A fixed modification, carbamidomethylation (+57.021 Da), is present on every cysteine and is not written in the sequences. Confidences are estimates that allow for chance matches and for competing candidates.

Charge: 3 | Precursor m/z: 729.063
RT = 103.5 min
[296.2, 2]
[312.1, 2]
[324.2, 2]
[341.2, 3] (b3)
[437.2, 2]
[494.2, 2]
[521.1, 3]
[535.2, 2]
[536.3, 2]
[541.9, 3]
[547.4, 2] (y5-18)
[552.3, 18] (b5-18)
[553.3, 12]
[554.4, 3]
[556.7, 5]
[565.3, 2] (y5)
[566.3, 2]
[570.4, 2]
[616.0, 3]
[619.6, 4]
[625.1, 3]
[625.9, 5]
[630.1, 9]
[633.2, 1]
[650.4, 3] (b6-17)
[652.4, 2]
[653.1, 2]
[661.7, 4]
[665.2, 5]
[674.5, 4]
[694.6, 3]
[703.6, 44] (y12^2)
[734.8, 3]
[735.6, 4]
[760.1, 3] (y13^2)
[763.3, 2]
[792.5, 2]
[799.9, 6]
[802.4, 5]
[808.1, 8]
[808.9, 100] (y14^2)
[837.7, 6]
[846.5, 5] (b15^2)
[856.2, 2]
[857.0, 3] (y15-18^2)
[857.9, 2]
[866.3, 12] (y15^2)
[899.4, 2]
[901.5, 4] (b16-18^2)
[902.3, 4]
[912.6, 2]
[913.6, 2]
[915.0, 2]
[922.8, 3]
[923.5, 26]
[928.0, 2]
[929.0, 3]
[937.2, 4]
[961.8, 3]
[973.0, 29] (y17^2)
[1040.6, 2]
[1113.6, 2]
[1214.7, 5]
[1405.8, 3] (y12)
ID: QLVNDPIPNIRFNVAKAFE (0.90)
PTMs: none; Molecular formula: C100H157N27O28; Monoisotopic mass: 2184.1691 Da; From protein: Protein phosphatase PP2A regulatory subunit A (paa1, Q9UT08); Order taken from the database: Q1-L2, P8-V14, K16-E19

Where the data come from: Derived from Schizosaccharomyces pombe OY26. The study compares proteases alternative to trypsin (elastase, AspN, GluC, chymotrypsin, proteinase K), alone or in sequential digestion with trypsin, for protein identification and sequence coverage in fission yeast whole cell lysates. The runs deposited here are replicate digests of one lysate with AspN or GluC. Sample conditions: strain: oy26; material: whole cell lysate; extract: in-gel digest with GluC. Enzyme used for proteolysis: Glu-C. Precursors were fragmented using CID; instrument: LTQ Orbitrap Elite. Fragment m/z values are accurate only to about 0.5.